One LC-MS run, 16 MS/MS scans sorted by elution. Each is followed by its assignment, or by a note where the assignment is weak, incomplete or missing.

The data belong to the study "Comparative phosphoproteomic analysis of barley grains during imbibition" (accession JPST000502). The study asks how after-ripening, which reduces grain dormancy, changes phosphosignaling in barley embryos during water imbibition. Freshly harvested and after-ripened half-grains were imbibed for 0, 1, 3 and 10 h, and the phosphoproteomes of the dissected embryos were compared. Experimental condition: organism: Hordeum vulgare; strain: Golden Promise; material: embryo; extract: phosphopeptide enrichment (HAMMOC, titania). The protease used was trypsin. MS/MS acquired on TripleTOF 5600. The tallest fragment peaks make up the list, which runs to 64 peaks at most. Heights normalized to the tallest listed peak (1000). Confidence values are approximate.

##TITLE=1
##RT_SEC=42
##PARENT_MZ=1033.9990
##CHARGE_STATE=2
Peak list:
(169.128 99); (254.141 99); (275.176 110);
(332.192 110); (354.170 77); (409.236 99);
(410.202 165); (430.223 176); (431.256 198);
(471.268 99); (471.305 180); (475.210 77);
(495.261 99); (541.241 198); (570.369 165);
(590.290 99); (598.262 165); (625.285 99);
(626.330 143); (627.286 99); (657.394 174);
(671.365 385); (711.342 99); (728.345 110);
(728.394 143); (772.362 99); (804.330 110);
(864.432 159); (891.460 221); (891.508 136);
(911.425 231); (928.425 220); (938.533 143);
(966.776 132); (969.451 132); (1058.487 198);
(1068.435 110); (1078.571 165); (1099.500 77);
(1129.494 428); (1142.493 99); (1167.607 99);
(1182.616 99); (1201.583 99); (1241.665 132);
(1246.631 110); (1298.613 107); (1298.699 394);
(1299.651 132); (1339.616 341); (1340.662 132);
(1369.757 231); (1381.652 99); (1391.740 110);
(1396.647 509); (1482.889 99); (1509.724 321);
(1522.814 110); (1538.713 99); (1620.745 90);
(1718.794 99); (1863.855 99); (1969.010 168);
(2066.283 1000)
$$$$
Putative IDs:
1) MQGIQLGPIAS(ph)PESFVQGK (prob. 90%)
Calculated mass: 2065.9908 Da; Share of listed intensity explained: 35%; Bonds covered: 8 of 18; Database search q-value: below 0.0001
Peaks accounted for:
  332.192 y3
  431.256 y4
  541.241 b5-NH3
  671.365 b6
  711.342 b7-NH3
  891.460 y8
  1078.571 b11-H3PO4
  1129.494 y10
  1241.665 y12-H3PO4
  1298.699 y13-H3PO4
  1339.616 y12
  1396.647 y13
  1509.724 y14
  1620.745 y15-NH3
  1718.794 b16-NH3
  1863.855 b17

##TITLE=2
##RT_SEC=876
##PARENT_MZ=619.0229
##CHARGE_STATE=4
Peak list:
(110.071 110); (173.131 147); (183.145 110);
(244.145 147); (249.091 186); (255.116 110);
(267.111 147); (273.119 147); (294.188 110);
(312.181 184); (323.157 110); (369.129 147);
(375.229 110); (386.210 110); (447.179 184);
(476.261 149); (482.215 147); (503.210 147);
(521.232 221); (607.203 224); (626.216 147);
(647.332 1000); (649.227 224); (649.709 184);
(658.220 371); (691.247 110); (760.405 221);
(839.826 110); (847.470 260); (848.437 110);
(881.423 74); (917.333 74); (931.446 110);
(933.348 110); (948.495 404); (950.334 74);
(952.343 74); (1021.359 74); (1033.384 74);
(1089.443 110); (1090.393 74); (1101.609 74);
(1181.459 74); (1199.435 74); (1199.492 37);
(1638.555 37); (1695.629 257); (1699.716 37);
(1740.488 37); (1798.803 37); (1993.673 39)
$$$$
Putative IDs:
1) EHDQDSS(ph)NHGQPLTSLGNTIDK (prob. 60%)
2) EHDQDS(ph)SNHGQPLTSLGNTIDK (prob. 30%)
Peaks accounted for for the first candidate:
  110.071 imm(H)
  267.111 b2
  273.119 GNT internal
  375.229 y3
  607.203 b5-H2O
  647.332 y6
  649.227 b11-H2O 2+
  649.709 b11-NH3 2+
  658.220 b11 2+
  760.405 y7
  881.423 y16 2+
  948.495 y9
  1695.629 b15-H2O

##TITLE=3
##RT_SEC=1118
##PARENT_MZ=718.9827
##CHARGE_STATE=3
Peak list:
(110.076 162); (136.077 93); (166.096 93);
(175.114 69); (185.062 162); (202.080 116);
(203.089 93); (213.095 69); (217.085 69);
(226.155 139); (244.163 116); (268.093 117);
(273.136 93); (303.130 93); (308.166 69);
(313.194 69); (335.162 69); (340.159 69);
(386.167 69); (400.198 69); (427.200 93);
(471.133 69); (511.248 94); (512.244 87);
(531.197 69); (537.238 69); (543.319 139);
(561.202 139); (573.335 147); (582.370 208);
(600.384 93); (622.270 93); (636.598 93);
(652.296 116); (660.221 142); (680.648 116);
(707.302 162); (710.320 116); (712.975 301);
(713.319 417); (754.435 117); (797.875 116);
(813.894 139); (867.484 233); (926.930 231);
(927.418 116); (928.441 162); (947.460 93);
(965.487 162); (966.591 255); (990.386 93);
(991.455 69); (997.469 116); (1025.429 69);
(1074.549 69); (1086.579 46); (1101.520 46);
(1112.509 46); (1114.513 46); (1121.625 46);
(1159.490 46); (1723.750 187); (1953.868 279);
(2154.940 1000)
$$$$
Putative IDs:
1) SNTEEDDYHVIGDLRS(ph)PK (prob. 98%)
Calculated mass: 2153.9267 Da; Share of listed intensity explained: 47%; Bonds covered: 6 of 17
Peaks accounted for:
  136.077 imm(Y)
  202.080 b2
  226.155 y2-H2O
  244.163 y2
  303.130 b3
  400.198 YHV internal
  582.370 y5-H3PO4
  712.975 p-H2O 3+
  713.319 p-NH3 3+
  754.435 y7-H3PO4
  797.875 y13 2+
  928.441 y16-H3PO4 2+
  947.460 y8-H2O
  965.487 y8
  966.591 y9-H3PO4
  1025.429 y17-H2O 2+
  1723.750 y14
  1953.868 y16
  2154.940 p

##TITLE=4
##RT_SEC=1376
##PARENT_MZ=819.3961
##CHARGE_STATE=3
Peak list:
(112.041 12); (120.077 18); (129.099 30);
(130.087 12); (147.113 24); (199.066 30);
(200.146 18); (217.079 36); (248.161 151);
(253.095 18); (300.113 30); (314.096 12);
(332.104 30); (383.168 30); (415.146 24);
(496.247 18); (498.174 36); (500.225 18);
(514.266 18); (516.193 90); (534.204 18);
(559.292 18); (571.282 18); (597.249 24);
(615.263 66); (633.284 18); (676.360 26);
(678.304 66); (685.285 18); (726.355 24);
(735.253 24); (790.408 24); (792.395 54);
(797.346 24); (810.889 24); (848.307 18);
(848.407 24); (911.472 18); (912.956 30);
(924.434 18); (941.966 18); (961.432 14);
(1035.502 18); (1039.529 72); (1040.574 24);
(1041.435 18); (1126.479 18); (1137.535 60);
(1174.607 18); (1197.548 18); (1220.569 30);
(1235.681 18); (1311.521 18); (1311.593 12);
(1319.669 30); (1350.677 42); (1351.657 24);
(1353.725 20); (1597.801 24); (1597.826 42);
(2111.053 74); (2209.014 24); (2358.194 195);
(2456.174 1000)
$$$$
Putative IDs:
1) DTDTTVKPFTNVPSRPGS(ph)IDTK (prob. 95%)
Calculated mass: 2455.1632 Da; Share of listed intensity explained: 61%; Bonds covered: 11 of 21; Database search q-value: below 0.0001
Peaks accounted for:
  130.087 y1-NH3
  147.113 y1
  217.079 b2
  248.161 y2
  314.096 b3-H2O
  332.104 b3
  415.146 b4-H2O
  516.193 b5-H2O
  534.204 b5
  559.292 PFTNV internal
  615.263 b6-H2O
  633.284 b6
  726.355 y13 2+
  797.346 y7
  848.407 y15 2+
  941.966 b18-H3PO4 2+
  1137.535 y10
  1220.569 b11
  1319.669 b12
  1353.725 y13-H3PO4
  1597.826 y15-H3PO4
  2111.053 b20-H3PO4
  2209.014 b20
  2456.174 p

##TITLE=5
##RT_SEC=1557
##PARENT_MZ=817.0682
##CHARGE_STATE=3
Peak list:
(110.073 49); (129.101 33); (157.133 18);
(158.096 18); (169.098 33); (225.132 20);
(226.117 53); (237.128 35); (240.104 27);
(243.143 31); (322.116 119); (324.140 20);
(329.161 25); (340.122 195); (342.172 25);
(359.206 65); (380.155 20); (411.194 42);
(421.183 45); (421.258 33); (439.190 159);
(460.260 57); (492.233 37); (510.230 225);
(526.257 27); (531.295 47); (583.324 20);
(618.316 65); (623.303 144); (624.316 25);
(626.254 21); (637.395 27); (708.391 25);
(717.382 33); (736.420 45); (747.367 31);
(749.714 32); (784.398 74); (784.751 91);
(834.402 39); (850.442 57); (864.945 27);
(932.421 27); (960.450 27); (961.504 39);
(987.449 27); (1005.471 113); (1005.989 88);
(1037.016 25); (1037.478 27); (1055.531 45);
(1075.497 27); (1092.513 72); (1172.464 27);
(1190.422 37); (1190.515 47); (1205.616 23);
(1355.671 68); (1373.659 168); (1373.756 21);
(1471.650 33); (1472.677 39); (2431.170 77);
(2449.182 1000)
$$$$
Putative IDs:
1) SDHVAILNKPAISGNS(ph)FSATPSR (prob. 90%)
2) SDHVAILNKPAISGNSFS(ph)ATPSR (prob. 5%)
Calculated mass: 2448.1799 Da; Share of listed intensity explained: 74%; Bonds covered: 11 of 22
Peaks accounted for for the first candidate:
  110.073 imm(H)
  169.098 PA internal
  243.143 NK internal
  322.116 b3-H2O
  340.122 b3
  342.172 y3-NH3
  359.206 y3
  411.194 a4
  421.183 b4-H2O
  439.190 b4
  460.260 y4
  510.230 b5
  531.295 y5
  618.316 y6
  623.303 b6
  747.367 y7-H2O
  749.714 y21 3+
  784.398 p-H3PO4 3+
  834.402 y8-H3PO4
  850.442 b8
  864.945 y17-H3PO4 2+
  961.504 b9-NH3
  1005.471 y10-H3PO4
  1005.989 y19 2+
  1037.478 b20-NH3 2+
  1055.531 y20 2+
  1092.513 y11-H3PO4
  1172.464 y11-H2O
  1373.659 y14-H3PO4
  1471.650 y14
  2449.182 p

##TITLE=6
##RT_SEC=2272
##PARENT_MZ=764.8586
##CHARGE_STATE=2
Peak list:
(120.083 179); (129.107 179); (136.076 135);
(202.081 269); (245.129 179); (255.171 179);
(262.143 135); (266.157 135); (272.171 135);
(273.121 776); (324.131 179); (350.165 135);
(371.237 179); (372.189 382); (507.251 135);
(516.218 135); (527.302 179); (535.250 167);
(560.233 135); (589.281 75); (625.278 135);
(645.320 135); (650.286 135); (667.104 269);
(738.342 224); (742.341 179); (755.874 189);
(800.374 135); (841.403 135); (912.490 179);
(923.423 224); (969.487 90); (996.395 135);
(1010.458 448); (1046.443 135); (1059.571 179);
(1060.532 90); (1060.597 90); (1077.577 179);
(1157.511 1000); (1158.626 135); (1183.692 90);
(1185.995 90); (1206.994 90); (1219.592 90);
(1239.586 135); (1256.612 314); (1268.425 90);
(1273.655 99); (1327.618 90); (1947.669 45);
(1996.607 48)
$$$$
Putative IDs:
1) NSAVFSNALSS(ph)PVR (prob. 90%)
2) NSAVFSNALS(ph)SPVR (prob. 5%)
Calculated mass: 1527.7083 Da; Share of listed intensity explained: 54%; Bonds covered: 8 of 13
Peaks accounted for for the first candidate:
  120.083 imm(F)
  202.081 b2
  245.129 a3
  273.121 b3
  371.237 y3
  372.189 b4
  527.302 y5-H3PO4
  625.278 y5
  738.342 y6
  912.490 y9-H3PO4
  923.423 y8
  1010.458 y9
  1059.571 y10-H3PO4
  1157.511 y10
  1158.626 y11-H3PO4
  1239.586 y11-NH3
  1256.612 y11
  1327.618 y12

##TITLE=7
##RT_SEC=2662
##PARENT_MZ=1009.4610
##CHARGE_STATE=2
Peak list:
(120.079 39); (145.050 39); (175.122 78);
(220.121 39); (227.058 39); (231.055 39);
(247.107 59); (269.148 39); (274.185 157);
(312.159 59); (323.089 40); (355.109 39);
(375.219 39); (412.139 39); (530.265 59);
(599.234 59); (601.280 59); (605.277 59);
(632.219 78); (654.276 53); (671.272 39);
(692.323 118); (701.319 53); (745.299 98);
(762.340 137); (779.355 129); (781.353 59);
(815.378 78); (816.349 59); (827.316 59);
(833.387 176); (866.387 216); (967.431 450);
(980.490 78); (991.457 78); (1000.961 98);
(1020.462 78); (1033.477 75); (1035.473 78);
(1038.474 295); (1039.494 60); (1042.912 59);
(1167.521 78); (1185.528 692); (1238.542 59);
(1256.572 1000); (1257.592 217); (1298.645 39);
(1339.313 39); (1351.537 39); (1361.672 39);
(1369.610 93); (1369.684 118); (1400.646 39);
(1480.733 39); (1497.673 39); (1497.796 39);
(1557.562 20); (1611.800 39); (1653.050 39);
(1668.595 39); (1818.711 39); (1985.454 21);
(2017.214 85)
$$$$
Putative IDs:
1) GFSDNQIAFATSSSESDVR (prob. 99%)
Calculated mass: 2016.9025 Da; Share of listed intensity explained: 65%; Bonds covered: 11 of 18; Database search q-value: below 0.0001
Peaks accounted for:
  120.079 imm(F)
  175.122 y1
  274.185 y2
  605.277 y5
  632.219 b6-NH3
  692.323 y6
  762.340 b7
  779.355 y7
  815.378 b8-H2O
  816.349 b8-NH3
  833.387 b8
  866.387 y8
  967.431 y9
  1000.961 p-NH3 2+
  1020.462 y10-H2O
  1033.477 b10-H2O
  1038.474 y10
  1167.521 y11-H2O
  1185.528 y11
  1238.542 y12-H2O
  1256.572 y12
  1369.684 y13

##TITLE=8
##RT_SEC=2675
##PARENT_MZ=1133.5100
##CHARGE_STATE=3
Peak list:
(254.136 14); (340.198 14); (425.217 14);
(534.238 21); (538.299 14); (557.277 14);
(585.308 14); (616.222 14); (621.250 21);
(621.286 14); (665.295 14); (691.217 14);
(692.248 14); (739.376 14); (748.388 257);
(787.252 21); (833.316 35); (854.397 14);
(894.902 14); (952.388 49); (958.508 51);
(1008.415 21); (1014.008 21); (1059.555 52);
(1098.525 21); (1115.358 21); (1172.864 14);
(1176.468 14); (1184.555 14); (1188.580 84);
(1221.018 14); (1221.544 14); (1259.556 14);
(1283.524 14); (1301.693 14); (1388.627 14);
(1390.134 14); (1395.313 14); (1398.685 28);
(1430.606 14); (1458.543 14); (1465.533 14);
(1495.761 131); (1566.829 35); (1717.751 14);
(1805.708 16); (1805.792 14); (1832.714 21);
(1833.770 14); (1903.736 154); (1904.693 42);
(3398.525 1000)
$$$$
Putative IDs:
1) KM(ox)EESPS(ph)PFQDGSTSQAPPIETPTVDAAATGR (prob. 75%)
2) KM(ox)EES(ph)PSPFQDGSTSQAPPIETPTVDAAATGR (prob. 10%)
Peaks accounted for for the first candidate:
  621.250 b5
  739.376 y15-H2O 2+
  748.388 y15 2+
  952.388 b17 2+
  958.508 y10
  1014.008 y21 2+
  1059.555 y11
  1188.580 y12
  1221.018 b22 2+
  1301.693 y13
  1495.761 y15
  1566.829 y16
  1805.792 b17-H3PO4
  1832.714 b16
  1903.736 b17
  3398.525 p

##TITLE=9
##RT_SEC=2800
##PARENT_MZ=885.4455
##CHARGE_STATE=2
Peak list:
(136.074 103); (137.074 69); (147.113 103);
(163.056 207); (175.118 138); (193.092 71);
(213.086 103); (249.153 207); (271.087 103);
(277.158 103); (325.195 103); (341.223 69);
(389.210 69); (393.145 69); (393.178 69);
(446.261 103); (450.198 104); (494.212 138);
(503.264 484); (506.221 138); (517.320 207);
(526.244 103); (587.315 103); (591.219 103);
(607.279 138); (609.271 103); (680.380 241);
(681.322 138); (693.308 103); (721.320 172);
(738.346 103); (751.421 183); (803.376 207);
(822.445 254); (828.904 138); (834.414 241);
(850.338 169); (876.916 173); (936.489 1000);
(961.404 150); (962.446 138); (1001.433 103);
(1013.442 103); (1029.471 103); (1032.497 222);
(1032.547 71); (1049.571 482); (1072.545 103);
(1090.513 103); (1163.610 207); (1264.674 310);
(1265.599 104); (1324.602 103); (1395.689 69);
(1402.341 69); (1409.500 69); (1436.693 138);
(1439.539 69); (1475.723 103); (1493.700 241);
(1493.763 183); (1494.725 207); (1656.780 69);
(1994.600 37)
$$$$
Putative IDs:
1) IYGGDTNINAAYAASLR (prob. 99%)
Calculated mass: 1768.8744 Da; Share of listed intensity explained: 51%; Bonds covered: 13 of 16; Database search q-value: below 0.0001
Peaks accounted for:
  136.074 imm(Y)
  175.118 y1
  277.158 b2
  393.178 YAAS internal
  506.221 b5
  517.320 y5
  607.279 b6
  680.380 y6
  721.320 b7
  751.421 y7
  822.445 y8
  828.904 y16 2+
  834.414 b8
  876.916 p-NH3 2+
  936.489 y9
  1032.547 y10-NH3
  1049.571 y10
  1090.513 b11
  1163.610 y11
  1264.674 y12
  1324.602 b13
  1436.693 y14
  1475.723 y15-H2O
  1493.763 y15
  1656.780 y16

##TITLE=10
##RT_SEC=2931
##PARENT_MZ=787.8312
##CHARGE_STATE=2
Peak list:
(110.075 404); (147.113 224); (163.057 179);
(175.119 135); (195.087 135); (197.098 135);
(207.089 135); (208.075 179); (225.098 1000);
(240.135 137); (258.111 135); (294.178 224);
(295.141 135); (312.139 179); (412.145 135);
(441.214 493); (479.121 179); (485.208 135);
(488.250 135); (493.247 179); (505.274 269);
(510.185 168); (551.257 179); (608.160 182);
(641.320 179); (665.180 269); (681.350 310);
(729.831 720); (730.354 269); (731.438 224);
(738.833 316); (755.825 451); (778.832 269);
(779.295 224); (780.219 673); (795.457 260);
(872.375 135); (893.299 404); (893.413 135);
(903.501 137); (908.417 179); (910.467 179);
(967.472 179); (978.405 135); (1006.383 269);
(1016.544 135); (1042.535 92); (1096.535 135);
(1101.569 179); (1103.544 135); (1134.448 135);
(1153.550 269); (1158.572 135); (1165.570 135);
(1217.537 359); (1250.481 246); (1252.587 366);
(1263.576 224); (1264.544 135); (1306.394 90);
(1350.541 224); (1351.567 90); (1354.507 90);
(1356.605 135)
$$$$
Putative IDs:
1) SHSS(ph)EGDLLQM(ox)FK (prob. 55%)
2) SHS(ph)SEGDLLQM(ox)FK (prob. 40%)
Peaks accounted for for the first candidate:
  147.113 y1
  207.089 b2-H2O
  225.098 b2
  294.178 y2
  441.214 y3
  479.121 b4
  505.274 y4-CH4SO
  510.185 b5-H3PO4
  608.160 b5
  665.180 b6
  731.438 y6-CH4SO
  738.833 p-H3PO4 2+
  755.825 p-CH4SO 2+
  778.832 p-H2O 2+
  780.219 b7
  795.457 y6
  893.299 b8
  908.417 b9-H3PO4
  910.467 y7
  1006.383 b9
  1096.535 y9
  1134.448 b10
  1165.570 y10-H3PO4
  1252.587 y11-H3PO4
  1350.541 y11

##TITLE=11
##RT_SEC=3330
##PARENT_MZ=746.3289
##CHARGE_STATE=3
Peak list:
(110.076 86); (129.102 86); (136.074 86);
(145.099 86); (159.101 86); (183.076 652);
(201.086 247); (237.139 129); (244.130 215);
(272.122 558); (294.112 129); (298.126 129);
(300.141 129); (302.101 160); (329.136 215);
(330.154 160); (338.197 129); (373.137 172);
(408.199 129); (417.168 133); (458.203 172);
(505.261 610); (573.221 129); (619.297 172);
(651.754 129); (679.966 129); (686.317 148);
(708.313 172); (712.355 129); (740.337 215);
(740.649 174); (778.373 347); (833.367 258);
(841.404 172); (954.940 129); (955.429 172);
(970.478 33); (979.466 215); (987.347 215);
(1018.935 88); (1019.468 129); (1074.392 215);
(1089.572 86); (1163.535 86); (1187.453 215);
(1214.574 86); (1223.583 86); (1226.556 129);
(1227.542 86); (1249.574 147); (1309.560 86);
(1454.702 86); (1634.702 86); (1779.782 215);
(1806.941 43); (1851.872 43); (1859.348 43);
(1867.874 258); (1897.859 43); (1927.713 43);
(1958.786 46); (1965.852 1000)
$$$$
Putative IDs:
1) (ac)-SAAGEDIVQHLSS(ph)NSNPSSSK (prob. 35%)
2) (ac)-SAAGEDIVQHLS(ph)SNSNPSSSK (prob. 30%)
3) (ac)-SAAGEDIVQHLSSNS(ph)NPSSSK (prob. 20%)
Peaks accounted for for the first candidate:
  129.102 y1-H2O
  183.076 b2-H2O
  201.086 b2
  244.130 a3
  272.122 b3
  408.199 y4
  505.261 y5
  573.221 b6
  619.297 y6
  740.337 p-H2O 3+
  740.649 p-NH3 3+
  841.404 y16-H3PO4 2+
  1018.935 y19 2+
  1074.392 y10
  1226.556 y12-H3PO4
  1634.702 b16-H3PO4
  1779.782 y16
  1867.874 y18-H3PO4
  1965.852 y18

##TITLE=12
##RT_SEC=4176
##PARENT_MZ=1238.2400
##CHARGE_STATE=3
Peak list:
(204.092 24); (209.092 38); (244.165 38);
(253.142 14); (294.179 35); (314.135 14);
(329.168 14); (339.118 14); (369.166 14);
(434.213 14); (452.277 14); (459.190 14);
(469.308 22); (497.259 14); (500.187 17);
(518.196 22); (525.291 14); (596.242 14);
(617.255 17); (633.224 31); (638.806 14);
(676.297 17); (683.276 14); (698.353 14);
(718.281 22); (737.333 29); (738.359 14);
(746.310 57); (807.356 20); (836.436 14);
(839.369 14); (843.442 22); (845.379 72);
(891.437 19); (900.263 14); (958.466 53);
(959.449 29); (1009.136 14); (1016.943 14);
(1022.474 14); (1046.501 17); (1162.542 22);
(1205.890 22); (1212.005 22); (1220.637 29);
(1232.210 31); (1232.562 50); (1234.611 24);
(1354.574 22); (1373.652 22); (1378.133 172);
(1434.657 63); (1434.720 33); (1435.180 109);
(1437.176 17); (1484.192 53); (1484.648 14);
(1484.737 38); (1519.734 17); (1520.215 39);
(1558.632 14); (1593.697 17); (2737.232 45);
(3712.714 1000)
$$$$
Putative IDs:
1) LDSAC(cam)QAVLPDFSASSNIENSTEPNQTVST(ph)PKPK (prob. 40%)
2) LDSAC(cam)QAVLPDFSASSNIENSTEPNQTVS(ph)TPKPK (prob. 15%)
Peaks accounted for for the first candidate:
  244.165 y2
  469.308 y4
  638.806 y11 2+
  746.310 b7
  836.436 y7
  845.379 b8
  958.466 b9
  1162.542 y10-NH3
  1232.562 p-NH3 3+
  1378.133 y25 2+
  1434.657 y26 2+
  1484.192 y27 2+
  1519.734 y28 2+
  2737.232 y25-H2O

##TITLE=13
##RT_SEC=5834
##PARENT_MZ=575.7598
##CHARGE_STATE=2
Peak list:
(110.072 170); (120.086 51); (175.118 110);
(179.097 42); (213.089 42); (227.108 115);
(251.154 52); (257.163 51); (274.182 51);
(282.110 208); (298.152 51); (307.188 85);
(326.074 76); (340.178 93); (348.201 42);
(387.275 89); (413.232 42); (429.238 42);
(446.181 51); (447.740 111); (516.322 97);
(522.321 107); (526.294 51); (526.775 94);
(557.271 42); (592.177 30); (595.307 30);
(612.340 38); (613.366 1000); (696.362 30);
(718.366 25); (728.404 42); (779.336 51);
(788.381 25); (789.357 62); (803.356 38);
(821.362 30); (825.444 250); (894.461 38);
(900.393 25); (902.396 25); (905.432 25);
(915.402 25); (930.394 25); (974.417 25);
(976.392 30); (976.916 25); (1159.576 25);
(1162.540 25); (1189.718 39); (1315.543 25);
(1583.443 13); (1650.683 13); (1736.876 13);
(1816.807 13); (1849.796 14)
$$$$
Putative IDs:
1) SAS(ph)PDPELVR (prob. 98%)
Calculated mass: 1149.5067 Da; Share of listed intensity explained: 54%; Bonds covered: 6 of 9
Peaks accounted for:
  175.118 y1
  213.089 PD internal
  257.163 y2-NH3
  307.188 y5 2+
  326.074 b3
  387.275 y3
  413.232 y7 2+
  447.740 y8-H3PO4 2+
  516.322 y4
  526.775 p-H3PO4 2+
  613.366 y5
  728.404 y6
  825.444 y7
  894.461 y8-H3PO4
  974.417 y8-H2O
  976.392 b9

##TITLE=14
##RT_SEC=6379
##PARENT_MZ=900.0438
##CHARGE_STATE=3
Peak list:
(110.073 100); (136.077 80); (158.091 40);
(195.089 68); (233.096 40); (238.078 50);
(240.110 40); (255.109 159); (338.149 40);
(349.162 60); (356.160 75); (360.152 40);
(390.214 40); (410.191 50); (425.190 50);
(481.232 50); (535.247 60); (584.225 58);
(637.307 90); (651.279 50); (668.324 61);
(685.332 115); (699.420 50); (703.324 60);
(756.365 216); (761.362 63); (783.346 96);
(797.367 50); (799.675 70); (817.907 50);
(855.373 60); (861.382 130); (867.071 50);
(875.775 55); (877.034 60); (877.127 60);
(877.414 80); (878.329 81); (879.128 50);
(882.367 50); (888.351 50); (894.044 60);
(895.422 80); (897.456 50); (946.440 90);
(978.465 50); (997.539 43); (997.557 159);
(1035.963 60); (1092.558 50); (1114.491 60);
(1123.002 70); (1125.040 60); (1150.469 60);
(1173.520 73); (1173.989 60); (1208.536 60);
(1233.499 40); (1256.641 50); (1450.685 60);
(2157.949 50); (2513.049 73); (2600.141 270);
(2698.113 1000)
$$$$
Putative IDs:
1) NAS(ph)TSSDM(ox)SSLASQGT(ph)PSNSAPLRR (prob. 60%)
2) NAS(ph)TSSDM(ox)SSLAS(ph)QGTPSNSAPLRR (prob. 20%)
3) NAST(ph)SSDM(ox)SSLASQGT(ph)PSNSAPLRR (prob. 5%)
Peaks accounted for for the first candidate:
  158.091 a2
  255.109 b3-H3PO4
  356.160 b4-H3PO4
  360.152 SNSA internal
  699.420 y6
  761.362 y14 2+
  817.907 y15 2+
  894.044 p-H2O 3+
  978.465 y18 2+
  997.557 y9
  1035.963 y19 2+
  1114.491 y21-NH3 2+
  1123.002 y21 2+
  1150.469 b12-H3PO4
  1173.520 y22 2+
  1450.685 y13
  2157.949 y20
  2513.049 y23
  2698.113 p

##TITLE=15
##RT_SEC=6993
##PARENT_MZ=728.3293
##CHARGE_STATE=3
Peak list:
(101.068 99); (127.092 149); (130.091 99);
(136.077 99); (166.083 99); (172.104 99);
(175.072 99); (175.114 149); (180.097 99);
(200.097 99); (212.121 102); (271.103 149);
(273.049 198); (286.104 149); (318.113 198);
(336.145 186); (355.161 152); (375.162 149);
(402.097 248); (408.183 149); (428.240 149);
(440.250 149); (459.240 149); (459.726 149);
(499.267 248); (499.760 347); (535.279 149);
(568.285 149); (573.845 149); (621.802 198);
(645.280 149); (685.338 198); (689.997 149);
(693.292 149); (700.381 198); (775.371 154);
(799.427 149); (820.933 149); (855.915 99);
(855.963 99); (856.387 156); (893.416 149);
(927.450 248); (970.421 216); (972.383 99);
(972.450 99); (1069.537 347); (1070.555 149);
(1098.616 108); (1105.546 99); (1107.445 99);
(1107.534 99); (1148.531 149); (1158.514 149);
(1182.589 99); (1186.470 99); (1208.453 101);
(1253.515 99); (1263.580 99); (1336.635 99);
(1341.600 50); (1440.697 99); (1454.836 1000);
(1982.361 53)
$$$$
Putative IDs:
1) RAAEAQTAQAAAQTAQAAAES(ph)S (prob. 75%)
2) RAAEAQTAQAAAQTAQAAAESS(ph) (prob. 15%)
Peaks accounted for for the first candidate:
  175.072 y2-H3PO4
  273.049 y2
  402.097 y3
  499.267 b5
  499.760 b10 2+
  535.279 b11 2+
  645.280 y7-H3PO4
  685.338 b14 2+
  855.915 b18 2+
  927.450 b9
  1069.537 b11
  1440.697 b15

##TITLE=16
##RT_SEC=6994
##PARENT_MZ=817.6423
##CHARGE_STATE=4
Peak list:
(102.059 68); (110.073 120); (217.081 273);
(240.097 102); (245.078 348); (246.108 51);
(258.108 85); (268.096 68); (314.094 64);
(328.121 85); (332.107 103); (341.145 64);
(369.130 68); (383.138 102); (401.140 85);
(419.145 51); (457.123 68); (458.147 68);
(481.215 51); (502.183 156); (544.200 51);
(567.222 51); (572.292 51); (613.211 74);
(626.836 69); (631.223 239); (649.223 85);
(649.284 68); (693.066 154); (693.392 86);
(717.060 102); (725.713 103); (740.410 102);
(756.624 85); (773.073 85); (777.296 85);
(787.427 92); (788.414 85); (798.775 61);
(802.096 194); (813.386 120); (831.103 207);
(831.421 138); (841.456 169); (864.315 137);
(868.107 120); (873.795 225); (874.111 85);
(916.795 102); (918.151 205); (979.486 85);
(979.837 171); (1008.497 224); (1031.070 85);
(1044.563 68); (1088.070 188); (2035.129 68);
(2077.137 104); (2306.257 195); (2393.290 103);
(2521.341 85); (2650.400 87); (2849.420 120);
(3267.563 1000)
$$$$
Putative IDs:
1) DESSTEQSSAAPTGSVRPLS(ph)REKPTAELTR (prob. 60%)
2) DESSTEQSSAAPTGS(ph)VRPLSREKPTAELTR (prob. 15%)
3) DESSTEQSSAAPT(ph)GSVRPLSREKPTAELTR (prob. 10%)
Peaks accounted for for the first candidate:
  217.081 a2
  240.097 EQ-H2O internal
  245.078 b2
  246.108 SSA internal
  258.108 EQ internal
  314.094 b3-H2O
  332.107 b3
  419.145 b4
  502.183 b5-H2O
  631.223 b6-H2O
  649.223 b6
  725.713 y19 3+
  740.410 y13-H3PO4 2+
  756.624 y28 4+
  773.073 y21 3+
  777.296 b7
  787.427 y7
  802.096 y22 3+
  813.386 p-NH3 4+
  831.103 y23 3+
  864.315 b8
  873.795 y24 3+
  916.795 y25 3+
  979.486 y27 3+
  1008.497 y28 3+
  1044.563 y9
  1088.070 y19 2+
  2077.137 y19-H3PO4
  2306.257 y22-H3PO4
  2393.290 y23-H3PO4
  2521.341 y24-H3PO4
  2650.400 y25-H3PO4
  2849.420 y26
  3267.563 p